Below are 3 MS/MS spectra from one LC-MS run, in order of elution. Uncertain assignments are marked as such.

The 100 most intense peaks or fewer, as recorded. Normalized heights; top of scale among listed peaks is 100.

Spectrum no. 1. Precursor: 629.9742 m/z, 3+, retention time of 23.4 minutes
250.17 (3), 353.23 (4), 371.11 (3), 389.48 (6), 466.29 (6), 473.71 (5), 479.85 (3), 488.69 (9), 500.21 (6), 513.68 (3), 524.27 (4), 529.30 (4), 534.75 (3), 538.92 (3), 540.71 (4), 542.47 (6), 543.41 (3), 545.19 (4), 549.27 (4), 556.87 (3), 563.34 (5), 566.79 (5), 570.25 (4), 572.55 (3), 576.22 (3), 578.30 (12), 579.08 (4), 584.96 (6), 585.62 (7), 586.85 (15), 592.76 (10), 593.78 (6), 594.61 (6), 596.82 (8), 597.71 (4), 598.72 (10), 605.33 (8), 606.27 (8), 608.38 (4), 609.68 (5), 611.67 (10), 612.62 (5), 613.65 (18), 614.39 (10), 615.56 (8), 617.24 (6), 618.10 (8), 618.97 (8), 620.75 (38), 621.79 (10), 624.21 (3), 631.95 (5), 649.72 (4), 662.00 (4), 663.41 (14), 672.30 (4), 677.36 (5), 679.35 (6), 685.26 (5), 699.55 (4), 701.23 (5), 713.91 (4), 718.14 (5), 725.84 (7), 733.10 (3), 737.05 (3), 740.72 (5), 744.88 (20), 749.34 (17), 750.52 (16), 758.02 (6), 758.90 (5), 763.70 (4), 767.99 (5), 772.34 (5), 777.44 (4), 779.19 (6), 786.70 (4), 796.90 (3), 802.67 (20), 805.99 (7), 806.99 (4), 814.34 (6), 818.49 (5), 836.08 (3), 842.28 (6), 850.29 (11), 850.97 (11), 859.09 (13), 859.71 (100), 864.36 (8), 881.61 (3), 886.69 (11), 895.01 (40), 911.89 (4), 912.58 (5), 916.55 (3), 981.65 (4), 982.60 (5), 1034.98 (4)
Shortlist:
1) VANS(fo)YVASRYGSWSNAK 0.90
Calculated mass: 1886.8911 Da
Peak assignments: 488.69 b9++ | 563.34 b5+ | 578.30 y10++ | 598.72 b11++ | 605.33 y5+ | 613.65 y11++ | 663.41 y12++ | 744.88 y13++ | 749.34 y7+ | 802.67 y14++ | 859.71 y15++ | 895.01 y16++

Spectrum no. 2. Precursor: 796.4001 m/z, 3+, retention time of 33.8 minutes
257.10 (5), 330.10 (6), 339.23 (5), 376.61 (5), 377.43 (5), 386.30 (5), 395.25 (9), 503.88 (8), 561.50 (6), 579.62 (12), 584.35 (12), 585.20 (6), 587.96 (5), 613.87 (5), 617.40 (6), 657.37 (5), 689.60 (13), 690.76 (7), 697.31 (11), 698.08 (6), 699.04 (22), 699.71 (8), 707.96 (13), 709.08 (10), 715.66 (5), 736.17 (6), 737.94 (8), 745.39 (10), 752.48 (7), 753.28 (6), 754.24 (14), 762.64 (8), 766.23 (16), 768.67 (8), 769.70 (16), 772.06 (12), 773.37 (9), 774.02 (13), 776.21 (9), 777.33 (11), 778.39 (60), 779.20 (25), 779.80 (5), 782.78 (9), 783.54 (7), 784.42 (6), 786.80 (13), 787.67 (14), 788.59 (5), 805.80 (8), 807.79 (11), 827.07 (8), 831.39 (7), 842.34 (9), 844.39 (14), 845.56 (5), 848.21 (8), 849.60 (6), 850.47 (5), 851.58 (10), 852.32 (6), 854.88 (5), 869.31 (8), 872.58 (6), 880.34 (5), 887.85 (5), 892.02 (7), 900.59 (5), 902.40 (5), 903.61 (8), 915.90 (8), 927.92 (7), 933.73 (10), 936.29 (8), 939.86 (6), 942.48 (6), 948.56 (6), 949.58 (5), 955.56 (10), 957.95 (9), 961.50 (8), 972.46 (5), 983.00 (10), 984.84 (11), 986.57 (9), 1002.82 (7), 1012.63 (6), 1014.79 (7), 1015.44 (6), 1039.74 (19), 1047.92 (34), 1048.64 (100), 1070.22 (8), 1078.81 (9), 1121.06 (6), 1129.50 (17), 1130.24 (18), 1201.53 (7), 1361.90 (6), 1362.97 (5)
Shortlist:
1) KYPN(deam)WSASVEDHGAFLVVNPR 0.70
2) KYPNWSASVEDHGAFLVVNPR with an M+1 precursor 0.25
Deamidation and a 13C precursor both add about 1 Da.
Peak assignments under the best match: 386.30 y3+ | 584.35 y5+ | 585.20 y5+ M+1 | 697.31 y6+ | 777.33 b6+ | 831.39 b7-NH3+ | 844.39 y7+ | 845.56 y7+ M+1 | 848.21 b7+ | 849.60 y16++ | 902.40 b16++ | 942.48 y17++ | 955.56 y9-NH3+ | 972.46 y9+ | 1048.64 y19++ | 1130.24 y20++

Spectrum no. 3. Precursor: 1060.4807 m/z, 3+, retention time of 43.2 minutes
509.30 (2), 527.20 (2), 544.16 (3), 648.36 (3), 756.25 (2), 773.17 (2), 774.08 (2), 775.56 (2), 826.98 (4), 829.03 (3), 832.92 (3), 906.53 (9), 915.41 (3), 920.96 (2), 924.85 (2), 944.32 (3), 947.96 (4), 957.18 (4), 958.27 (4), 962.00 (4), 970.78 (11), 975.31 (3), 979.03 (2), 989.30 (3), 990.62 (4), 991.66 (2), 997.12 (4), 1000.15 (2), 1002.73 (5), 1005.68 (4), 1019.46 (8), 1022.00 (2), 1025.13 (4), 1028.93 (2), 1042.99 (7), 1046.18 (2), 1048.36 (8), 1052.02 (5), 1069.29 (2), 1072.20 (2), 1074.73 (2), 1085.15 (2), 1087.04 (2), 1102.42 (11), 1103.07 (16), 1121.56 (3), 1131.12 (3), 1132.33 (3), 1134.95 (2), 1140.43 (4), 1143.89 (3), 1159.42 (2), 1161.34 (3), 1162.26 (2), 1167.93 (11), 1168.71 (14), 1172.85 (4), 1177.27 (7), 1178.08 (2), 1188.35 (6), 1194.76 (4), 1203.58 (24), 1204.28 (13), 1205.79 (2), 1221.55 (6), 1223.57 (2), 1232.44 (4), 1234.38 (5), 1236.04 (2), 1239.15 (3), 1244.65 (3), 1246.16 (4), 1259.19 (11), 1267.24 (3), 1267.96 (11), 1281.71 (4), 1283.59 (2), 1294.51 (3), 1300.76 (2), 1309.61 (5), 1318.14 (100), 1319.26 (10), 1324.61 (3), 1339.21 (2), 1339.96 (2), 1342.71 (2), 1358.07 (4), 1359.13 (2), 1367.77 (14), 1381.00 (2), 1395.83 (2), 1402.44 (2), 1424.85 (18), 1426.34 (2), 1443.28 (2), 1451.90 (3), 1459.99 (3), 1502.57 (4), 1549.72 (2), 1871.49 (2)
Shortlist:
1) DGSANVTQAMTYQFDDDYHGVFNVQDLK with an M+1 precursor 0.95
Calculated mass: 3177.3986 Da
Peak assignments: 527.20 b6-NH3+ | 544.16 b6+ | 756.25 b8-NH3+ | 832.92 y14++ | 906.53 y15++ | 970.78 y16++ | 975.31 b10+ | 1019.46 y9+ | 1048.36 a11+ | 1052.02 y17++ | 1102.42 y18++ | 1167.93 y19++ | 1203.58 y20++ | 1267.96 y21++ | 1318.14 y22++ | 1367.77 y23++ | 1424.85 y24++ | 1549.72 y13+

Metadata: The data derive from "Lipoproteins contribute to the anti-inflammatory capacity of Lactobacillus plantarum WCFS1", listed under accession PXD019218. Taxon: Lactiplantibacillus plantarum WCFS1. Culture supernatant proteins TCA-precipitated, SDS-PAGE, five gel slices per sample, in-gel trypsin digestion, C18 cleanup, nanoLC (EASY-nLC) on LTQ Orbitrap XL, label-free quantitation. Digested with trypsin. Dissociation method: CID. Fragment tolerance: 0.5 m/z.